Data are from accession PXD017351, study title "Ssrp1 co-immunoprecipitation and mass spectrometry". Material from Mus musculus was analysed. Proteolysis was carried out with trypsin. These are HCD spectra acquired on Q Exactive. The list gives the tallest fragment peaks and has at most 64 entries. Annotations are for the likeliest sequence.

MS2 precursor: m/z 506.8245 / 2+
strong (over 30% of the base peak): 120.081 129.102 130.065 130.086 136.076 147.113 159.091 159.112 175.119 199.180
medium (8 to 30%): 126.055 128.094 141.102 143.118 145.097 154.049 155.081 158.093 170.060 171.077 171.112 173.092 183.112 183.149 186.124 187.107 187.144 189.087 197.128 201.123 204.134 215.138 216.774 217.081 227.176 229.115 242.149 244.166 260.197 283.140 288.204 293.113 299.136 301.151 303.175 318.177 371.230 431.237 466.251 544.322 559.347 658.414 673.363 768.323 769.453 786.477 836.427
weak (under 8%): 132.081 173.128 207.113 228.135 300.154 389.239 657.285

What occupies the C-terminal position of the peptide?
K = lysine.

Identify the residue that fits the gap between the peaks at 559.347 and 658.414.
The observed gap, 99.067, agrees with the residue mass of valine (V), 99.068.

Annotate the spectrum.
{"y1": 147.113, "y2": 260.197, "y3": 389.239, "y5": 559.347, "y6": 658.414, "y7": 786.477, "b2": 227.176, "y1-H2O": 129.102, "y1-NH3": 130.086, "y3-H2O": 371.230, "y7-NH3": 769.453, "a2": 199.180}

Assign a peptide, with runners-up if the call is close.
IIQVAVELK - 99%

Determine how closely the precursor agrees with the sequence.
Calculated m/z: 506.8237; error: +1.6 ppm.

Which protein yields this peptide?
Breast cancer anti-estrogen resistance protein 3 homolog (Bcar3, Q9QZK2), residues 625 to 633.

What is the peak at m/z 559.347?
Ion: y5. m/z: 559.347. Corresponds to the last 5 residues (AVELK), charge 1+.